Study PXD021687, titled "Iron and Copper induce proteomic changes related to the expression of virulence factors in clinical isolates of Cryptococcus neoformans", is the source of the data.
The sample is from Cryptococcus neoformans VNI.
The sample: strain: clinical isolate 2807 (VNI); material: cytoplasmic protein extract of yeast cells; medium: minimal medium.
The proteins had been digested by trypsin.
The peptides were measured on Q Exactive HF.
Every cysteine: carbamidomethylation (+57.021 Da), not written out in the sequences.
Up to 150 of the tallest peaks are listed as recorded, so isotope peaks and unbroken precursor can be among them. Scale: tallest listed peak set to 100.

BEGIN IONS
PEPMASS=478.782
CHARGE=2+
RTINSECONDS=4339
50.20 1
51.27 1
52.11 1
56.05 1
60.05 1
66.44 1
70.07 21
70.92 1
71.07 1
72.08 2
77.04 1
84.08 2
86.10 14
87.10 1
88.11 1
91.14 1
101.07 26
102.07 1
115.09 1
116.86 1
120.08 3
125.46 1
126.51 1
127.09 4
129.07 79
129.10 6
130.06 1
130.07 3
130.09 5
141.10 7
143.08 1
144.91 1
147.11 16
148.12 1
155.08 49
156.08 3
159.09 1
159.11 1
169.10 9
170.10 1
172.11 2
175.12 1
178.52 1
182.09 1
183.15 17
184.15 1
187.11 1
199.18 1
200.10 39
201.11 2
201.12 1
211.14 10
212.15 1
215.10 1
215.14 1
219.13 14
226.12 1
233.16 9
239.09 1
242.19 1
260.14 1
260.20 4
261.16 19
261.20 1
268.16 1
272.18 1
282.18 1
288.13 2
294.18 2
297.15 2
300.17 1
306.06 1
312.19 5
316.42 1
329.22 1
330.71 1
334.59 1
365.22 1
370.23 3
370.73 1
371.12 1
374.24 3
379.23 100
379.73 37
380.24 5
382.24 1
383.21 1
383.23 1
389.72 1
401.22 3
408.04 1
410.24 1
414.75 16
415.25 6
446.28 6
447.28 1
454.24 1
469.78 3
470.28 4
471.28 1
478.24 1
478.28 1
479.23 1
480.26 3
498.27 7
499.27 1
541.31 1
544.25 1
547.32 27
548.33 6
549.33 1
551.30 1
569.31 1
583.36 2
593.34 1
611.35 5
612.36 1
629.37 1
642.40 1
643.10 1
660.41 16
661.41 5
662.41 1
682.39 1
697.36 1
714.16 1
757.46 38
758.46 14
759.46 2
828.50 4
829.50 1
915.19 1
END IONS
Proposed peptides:
1. GAAGVAAALQK: 0.80
Identified fragments:
72.08 → imm(V)
84.08 → imm(K-NH3)
86.10 → imm(L/I)
87.10 → imm(L/I) isotope
101.07 → a2
102.07 → a2 isotope
115.09 → int. AA-CO
129.07 → b2
129.10 → y1-H2O
130.07 → b2 isotope
130.09 → y1-NH3
143.08 → int. AA
147.11 → y1
148.12 → y1 isotope
172.11 → a3
182.09 → b3-H2O
200.10 → b3
201.11 → b3 isotope
379.23 → y8^2+
379.73 → y8^2+ isotope
380.24 → y8^2+ 2nd isotope
414.75 → y9^2+
415.25 → y9^2+ isotope
469.78 → precursor-H2O^2+
470.28 → precursor-NH3^2+
498.27 → b7
499.27 → b7 isotope
541.31 → a8
551.30 → b8-H2O
569.31 → b8
682.39 → b9
757.46 → y8
758.46 → y8 isotope
759.46 → y8 2nd isotope
828.50 → y9
829.50 → y9 isotope